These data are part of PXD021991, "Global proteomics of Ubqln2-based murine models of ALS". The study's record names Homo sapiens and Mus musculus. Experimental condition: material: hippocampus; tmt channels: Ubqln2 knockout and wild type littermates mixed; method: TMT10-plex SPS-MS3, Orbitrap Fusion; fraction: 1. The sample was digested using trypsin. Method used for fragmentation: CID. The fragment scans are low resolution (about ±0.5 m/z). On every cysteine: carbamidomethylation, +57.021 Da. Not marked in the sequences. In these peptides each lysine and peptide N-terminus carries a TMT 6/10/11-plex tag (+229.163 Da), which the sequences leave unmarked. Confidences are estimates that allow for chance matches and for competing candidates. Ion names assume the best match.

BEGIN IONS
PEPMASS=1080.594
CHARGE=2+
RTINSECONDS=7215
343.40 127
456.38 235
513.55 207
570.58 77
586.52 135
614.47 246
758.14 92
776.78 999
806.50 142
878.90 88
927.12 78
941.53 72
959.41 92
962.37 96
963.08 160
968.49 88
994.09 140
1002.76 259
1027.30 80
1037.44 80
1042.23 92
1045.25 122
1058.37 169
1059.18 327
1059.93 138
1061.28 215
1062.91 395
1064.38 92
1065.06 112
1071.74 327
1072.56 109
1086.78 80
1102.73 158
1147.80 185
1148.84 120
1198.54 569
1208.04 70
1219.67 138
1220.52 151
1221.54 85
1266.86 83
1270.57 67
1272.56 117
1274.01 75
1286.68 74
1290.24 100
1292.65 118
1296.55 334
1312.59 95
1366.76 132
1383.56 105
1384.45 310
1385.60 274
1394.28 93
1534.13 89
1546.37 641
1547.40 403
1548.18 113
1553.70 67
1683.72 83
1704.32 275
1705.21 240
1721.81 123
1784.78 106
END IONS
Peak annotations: y5 at 776.78; y6 +W at 962.37; y8 +EQ at 1219.67; b1 +L at 343.40; b2 +L at 456.38; b3 +G at 513.55; b4 +T at 614.47; b7 +PTE at 941.53; b9 +EQ at 1198.54; b13 at 1683.72; b14 +T at 1784.78; b10-H2O at 1366.76; a4 at 586.52; precursor-H2O++ at 1071.74
Top candidate: LLGTPTEEQWPAMTK, confident
PTMs: only the fixed ones | Explained intensity: 31% | Backbone bonds with an ion: 9 of 14 | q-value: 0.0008 | Protein match: Cyclin-dependent kinase 5 (Cdk5, P49615) | Location: 218-232 | Protein's organism: Mus musculus | Order not shown by the fragments: P5-E7, E8-Q9, P11-M13